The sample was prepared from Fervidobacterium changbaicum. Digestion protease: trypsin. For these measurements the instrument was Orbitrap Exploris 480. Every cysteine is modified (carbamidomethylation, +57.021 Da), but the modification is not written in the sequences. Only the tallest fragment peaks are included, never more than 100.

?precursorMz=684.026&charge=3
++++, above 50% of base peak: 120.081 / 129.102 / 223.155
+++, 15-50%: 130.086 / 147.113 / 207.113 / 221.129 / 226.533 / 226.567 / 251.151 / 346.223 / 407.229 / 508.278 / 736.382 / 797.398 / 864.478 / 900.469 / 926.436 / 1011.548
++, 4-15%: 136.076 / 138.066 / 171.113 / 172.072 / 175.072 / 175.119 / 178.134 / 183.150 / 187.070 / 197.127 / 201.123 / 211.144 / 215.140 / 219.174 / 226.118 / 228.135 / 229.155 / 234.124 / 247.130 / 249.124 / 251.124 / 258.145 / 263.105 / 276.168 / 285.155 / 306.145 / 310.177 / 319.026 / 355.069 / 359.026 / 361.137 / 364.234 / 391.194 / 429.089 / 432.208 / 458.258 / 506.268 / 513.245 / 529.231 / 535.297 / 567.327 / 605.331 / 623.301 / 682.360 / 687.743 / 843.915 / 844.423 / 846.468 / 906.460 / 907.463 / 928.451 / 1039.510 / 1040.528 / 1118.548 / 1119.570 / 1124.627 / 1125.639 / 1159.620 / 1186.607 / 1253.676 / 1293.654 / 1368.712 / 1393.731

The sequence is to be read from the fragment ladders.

Precursor at m/z 684.026 and 3+, hence neutral mass 2049.056 Da.

The y-ion series, read from the C-terminus, with a start of 19.018 (water plus a proton):
y1 147.113: +128.095 = K
y2 310.177: +163.064 = Y
y3 407.229: +97.052 = P
y4 508.278: +101.049 = T
y5 623.301: +115.023 = D
y6 736.382: +113.081 = L/I
y7 864.478: +128.096 = K
y8 1011.548: +147.070 = F
y9 1124.627: +113.079 = L/I
y10 1253.676: +129.049 = E
y11 1368.712: +115.036 = D
From the end of the y ladder to the whole peptide (MH+): 681.35 = residues left unassigned

Series: b; read from: N-terminus; start: a proton (1.007):
b2 251.151: +250.144 = tentatively H + L/I, order unknown
b3 364.234: +113.083 = L/I
b5 535.297: +171.063 = tentatively G + N, order unknown
b6 682.360: +147.063 = F
b7 797.398: +115.038 = D
b8 926.436: +129.038 = E
b9 1039.510: +113.074 = L/I

What the steps support is [250.144]L[171.063]FDELFKLDTPYK; they leave the rest open. L = Leu or Ile.

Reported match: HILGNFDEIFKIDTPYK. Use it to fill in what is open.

Gap 250.144 -> HI (250.143)
Gap 171.063 -> GN (171.064)
Peptide mass: 2049.057 Da (calculated).

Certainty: very high, 99%
Peak assignments:
- 147.113: y1
- 310.177: y2
- 407.229: y3
- 508.278: y4
- 623.301: y5
- 736.382: y6
- 864.478: y7
- 1011.548: y8
- 1124.627: y9
- 1253.676: y10
- 1368.712: y11
- 843.915: y14 2+
- 900.469: y15 2+
- 251.151: b2
- 364.234: b3
- 535.297: b5
- 682.360: b6
- 797.398: b7
- 926.436: b8
- 1039.510: b9
- 1186.607: b10
- 129.102: y1-H2O
- 130.086: y1-NH3
- 846.468: y7-H2O
- 346.223: b3-H2O
- 223.155: a2
- 171.113: LG internal
- 172.072: GN internal
- 263.105: FD internal
- 276.168: FK internal
- 285.155: LGN internal
- 458.258: KIDT internal
- 120.081: imm. F
- 136.076: imm. Y
- 844.423: y14 2+ iso1
- 1125.639: y9 iso1